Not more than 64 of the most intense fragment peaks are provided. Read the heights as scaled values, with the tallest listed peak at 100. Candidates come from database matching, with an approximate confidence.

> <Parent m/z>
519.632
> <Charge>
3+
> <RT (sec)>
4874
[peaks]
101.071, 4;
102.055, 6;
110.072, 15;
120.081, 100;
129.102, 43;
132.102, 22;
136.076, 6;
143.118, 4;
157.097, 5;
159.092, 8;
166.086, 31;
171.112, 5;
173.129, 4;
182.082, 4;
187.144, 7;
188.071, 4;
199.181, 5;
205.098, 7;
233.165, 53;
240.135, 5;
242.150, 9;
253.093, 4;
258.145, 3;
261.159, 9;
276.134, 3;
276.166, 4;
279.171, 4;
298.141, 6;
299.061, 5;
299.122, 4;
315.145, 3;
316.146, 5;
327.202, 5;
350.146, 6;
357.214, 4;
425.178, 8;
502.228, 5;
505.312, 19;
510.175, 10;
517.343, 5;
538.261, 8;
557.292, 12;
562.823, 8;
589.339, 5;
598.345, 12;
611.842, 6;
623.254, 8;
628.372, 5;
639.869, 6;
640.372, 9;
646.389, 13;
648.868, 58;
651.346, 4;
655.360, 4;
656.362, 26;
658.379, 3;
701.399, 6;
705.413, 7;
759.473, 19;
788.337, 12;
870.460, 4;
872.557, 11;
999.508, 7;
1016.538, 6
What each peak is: y(2) +RT at 276.166; y(4) +KL at 517.343; y(5) +E at 646.389; y(6) +I at 759.473; y(7) +L at 872.557; y(8)++ +H at 505.312; y(9)++ +D at 562.823; y(10)++ +A at 598.345; y(11)++ +T at 648.868; y(12)++ +I at 705.413; b(2) +FI at 261.159; y(1)-H2O at 102.055; y(5)-H2O at 628.372; y(10)-H2O++ at 589.339; y(11)-H2O++ at 639.869; a(2) at 233.165; DH internal at 253.093; TADH internal at 425.178; imm. H at 110.072; imm. F at 120.081; y(11)-H2O++ M+1 at 640.372
Proposed peptides:
1. FITADHLIEKLRT, 0.99
Modifications: none; Elemental formula: C71H117N19O20; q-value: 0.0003
Likely interfering peptide: KEVEAVIPDHC(cam)IF [z=3] - y(1) at 166.086; b(2) at 258.145; y(2) at 279.171; b(3) at 357.214; b(5) at 557.292; b(6) at 656.362; y(6) at 788.337

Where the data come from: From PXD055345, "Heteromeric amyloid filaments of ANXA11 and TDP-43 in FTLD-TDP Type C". Sample species: Homo sapiens. The protein sample was treated with chymotrypsin for digestion. Fragmentation: HCD; instrument: Q Exactive Plus.